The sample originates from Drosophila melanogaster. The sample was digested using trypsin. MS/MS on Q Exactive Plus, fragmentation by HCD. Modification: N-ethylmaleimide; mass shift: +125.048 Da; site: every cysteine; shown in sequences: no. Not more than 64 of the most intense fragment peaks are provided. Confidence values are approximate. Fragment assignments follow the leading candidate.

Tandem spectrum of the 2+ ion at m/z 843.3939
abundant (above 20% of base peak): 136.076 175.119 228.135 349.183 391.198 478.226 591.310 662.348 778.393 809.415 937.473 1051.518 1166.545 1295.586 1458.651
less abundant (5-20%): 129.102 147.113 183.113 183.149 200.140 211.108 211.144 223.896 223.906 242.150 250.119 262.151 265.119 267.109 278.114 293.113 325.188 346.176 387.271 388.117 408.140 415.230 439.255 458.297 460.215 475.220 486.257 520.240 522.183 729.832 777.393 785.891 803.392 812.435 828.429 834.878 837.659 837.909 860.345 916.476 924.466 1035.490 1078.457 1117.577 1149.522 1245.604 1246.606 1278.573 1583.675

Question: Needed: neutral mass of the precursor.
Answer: The value is 1684.773 Da, the product of (m/z − 1.00728) and 2.

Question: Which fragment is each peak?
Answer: y1 +R 175.119; y2 +S 262.151; y3 +S 349.183; y4 +E 478.226; y5 +I 591.310; y6 +A 662.348; y7 +F 809.415; y8 +Q 937.473; y9 +N 1051.518; y10 +D 1166.545; y11 +E 1295.586; y12 +Y 1458.651; y12(2+) 729.832; b2 +IN 228.135; b3 +Y 391.198; b4 +E 520.240; y4-H2O 460.215; y10-NH3 1149.522; b2-NH3 211.108; b7-NH3 860.345; b9-NH3 1078.457; a2 200.140; precursor-NH3(2+) 834.878; NY-CO internal 250.119; YE-CO internal 265.119; NY internal 278.114; YE internal 293.113; YED internal 408.140; NYED internal 522.183; Y immonium 136.076

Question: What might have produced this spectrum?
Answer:
1. INYEDNQFAIESSR (99%)